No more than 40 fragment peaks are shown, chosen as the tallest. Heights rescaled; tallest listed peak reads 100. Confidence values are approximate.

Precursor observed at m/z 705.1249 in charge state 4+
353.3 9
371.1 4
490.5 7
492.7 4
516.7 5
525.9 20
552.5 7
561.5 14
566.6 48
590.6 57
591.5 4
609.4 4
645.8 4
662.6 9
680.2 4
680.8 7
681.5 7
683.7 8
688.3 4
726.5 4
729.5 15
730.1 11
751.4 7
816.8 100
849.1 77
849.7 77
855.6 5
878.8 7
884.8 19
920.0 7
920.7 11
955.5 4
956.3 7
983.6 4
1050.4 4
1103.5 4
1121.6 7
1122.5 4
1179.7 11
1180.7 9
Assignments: 729.5 y15²⁺ | 849.1 y18²⁺ | 566.6 y18³⁺ | 884.8 y19²⁺ | 920.0 y20²⁺ | 955.5 y21²⁺ | 816.8 y28³⁺ | 371.1 b4 | 1050.4 b13 | 525.9 b13²⁺ | 1121.6 b14 | 561.5 b14²⁺ | 680.8 b17²⁺ | 353.3 b4-H2O | 1122.5 b14 iso1
Rank 1: LASVPSGGPAAAAAPAAGASAAAPAEAKKEEK 90%
Calculated monoisotopic mass: 2816.4668 Da
Mass error: +1.3 ppm
Bond coverage: 6 of 31
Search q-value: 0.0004
Order taken from the database: L1-V4, P5-A11, P15-A17, G18-K32

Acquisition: The specimen is from Magallana gigas. The sample: material: gill mitochondria. Proteins were proteolysed with trypsin. Ion dissociation was performed by CID. Low-resolution MS/MS; allow 0.5 m/z on fragment masses.